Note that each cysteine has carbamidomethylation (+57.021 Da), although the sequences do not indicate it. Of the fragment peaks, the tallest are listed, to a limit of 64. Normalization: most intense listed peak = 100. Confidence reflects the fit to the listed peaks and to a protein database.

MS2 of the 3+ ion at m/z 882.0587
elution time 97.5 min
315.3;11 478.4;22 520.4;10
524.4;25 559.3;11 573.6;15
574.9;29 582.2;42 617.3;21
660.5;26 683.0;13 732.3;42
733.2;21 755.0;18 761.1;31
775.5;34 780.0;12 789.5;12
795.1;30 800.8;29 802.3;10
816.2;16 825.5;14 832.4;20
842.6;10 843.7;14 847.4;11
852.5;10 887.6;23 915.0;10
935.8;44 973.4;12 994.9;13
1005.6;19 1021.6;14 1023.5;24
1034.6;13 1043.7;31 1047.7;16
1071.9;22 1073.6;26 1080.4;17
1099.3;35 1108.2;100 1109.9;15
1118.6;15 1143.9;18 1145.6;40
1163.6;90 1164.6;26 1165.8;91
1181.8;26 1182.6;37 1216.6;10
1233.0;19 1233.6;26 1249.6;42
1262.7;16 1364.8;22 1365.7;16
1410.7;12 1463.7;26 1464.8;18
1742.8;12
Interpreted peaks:
315.3,y3 +PAK
559.3,y5 +ED
660.5,y6 +T
775.5,y7 +D
1023.5,y9 +FT
1181.8,y11 +GT
887.6,b7
1047.7,b8 +C
1118.6,b9 +A
1233.6,b10 +D
617.3,b10++
1364.8,b11 +M
683.0,b11++
1463.7,b12 +V
732.3,b12++
761.1,b13++ +G
935.8,b16++ +TFT
1043.7,b18++ +DT
1108.2,b19++ +E
1165.8,b20++ +D
1249.6,b22++ +PA
1005.6,y9-H2O
1262.7,y12-H2O
755.0,y14-H2O++
1216.6,b10-NH3
1034.6,b18-H2O++
1099.3,b19-H2O++
1365.7,b11 13C
1464.8,b12 13C
Candidates:
#1 LLNNW(diox)DVCADMVGTFTDTEDPAK 80%
Measured neutral mass: 2643.154 Da

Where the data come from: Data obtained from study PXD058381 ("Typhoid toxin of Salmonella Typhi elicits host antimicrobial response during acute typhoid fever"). This one is from Homo sapiens. Plasma immunodepleted of 14 abundant proteins (MARS-14), acetone precipitated, S-Trap trypsin digestion; nanoLC (125 min gradient, C18) on Orbitrap Elite, label-free quantification with MaxQuant. Experimental condition: material: blood plasma, immunodepleted of 14 abundant proteins. The enzyme used for digestion was trypsin. MS instrument: LTQ Orbitrap Elite | fragmentation: CID. Fragment masses are of low resolution, good to about 0.5 m/z.